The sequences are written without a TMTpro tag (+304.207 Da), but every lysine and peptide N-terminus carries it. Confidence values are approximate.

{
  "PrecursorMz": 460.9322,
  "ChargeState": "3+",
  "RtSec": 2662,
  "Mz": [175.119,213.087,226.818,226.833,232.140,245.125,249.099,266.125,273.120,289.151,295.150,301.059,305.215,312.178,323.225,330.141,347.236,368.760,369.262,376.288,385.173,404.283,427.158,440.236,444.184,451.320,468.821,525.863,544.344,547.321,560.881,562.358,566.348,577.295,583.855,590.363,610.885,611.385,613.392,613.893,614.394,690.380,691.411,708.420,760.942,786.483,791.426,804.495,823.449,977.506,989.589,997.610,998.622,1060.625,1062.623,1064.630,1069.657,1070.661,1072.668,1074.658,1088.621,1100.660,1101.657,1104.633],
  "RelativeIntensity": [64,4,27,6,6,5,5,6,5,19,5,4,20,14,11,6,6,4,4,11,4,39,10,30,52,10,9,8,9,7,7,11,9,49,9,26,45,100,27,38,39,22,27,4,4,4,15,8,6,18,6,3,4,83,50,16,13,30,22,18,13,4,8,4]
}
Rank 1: VWTLHQHR
Confidence: 99%
Close rivals: nothing close
PTMs: only the fixed ones; Molecular formula: C57[13C]7H98N18[15N]2O14; Error: +0.1 ppm; Explained intensity: 32%; Cleavages seen: 7 of 7; Source protein: Putative glycosyltransferase (Bd1868, Q6MLY5); Observed mass: 1379.775 Da; Order taken from the database: none
Ions assigned: 175.119 [y1]; 312.178 [y2]; 440.236 [y3]; 577.295 [y4]; 289.151 [y4^2+]; 690.380 [y5]; 791.426 [y6]; 977.506 [y7]; 404.283 [b1]; 590.363 [b2]; 691.411 [b3]; 804.495 [b4]; 295.150 [y2-NH3]; 786.483 [b4-H2O]; 376.288 [a1]; 305.215 [cleaved tag]

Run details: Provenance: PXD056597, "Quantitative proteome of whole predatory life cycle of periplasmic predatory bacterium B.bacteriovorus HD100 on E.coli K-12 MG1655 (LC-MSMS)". Source organism: Bdellovibrio bacteriovorus HD100. Sample details: strain: HD100 and K-12 MG1655; material: cell pellet; genotype: wild type; medium: Ca/HEPES buffer. The digesting enzyme was trypsin. What were the spectra measured on? Orbitrap Fusion Lumos.